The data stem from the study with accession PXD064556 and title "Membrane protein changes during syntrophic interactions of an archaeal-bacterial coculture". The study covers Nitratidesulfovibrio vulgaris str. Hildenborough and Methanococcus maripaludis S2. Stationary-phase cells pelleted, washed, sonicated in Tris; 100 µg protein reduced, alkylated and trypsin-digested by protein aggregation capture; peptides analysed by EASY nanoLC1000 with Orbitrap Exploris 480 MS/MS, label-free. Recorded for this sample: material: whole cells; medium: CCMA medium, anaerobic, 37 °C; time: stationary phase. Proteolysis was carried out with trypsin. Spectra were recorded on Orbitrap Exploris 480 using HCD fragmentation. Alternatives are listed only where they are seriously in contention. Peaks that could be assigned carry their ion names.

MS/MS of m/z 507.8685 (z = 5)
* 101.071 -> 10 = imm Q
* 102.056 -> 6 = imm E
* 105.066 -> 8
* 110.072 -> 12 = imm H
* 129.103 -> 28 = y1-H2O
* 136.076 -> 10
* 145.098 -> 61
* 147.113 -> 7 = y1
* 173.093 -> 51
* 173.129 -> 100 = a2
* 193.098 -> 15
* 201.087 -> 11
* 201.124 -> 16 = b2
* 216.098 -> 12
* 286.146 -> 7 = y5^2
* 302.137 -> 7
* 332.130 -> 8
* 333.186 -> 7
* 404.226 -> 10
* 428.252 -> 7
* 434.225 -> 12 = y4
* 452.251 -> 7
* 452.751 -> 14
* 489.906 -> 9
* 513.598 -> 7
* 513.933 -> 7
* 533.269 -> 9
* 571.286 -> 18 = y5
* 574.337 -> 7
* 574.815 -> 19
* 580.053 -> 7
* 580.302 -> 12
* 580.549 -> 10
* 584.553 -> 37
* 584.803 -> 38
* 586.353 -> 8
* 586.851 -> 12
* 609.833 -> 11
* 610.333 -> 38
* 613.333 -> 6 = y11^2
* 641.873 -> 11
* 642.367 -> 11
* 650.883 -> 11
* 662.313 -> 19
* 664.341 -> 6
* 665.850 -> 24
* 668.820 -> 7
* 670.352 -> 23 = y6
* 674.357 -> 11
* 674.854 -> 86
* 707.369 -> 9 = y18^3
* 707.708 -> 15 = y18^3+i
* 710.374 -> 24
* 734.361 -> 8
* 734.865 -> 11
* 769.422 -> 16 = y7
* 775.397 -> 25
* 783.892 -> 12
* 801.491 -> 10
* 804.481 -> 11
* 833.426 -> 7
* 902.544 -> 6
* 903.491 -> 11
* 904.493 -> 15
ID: SLSQMLRHDLEKNDVVVHTGEK
Posterior probability: 0.90
Modifications: none
Formula: C107H179N33O36S
Precursor error: +5.9 ppm
Explained intensity: 27%
Cleavages seen: 8 of 21
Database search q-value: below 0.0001
Protein: Pyridine nucleotide-disulfide oxidoreductase (DVU_3212, Q726E1)
Position in protein: 202-223
Organism: Nitratidesulfovibrio vulgaris
Neutral mass: 2534.306 Da
Looks chimeric with: TAEAMLKIEEATGR (3+, m/z 507.26): b2 173.093, b3 302.137, y3 333.186, y4 404.226, y5 533.269, y6 662.313, y7 775.397, y8 903.491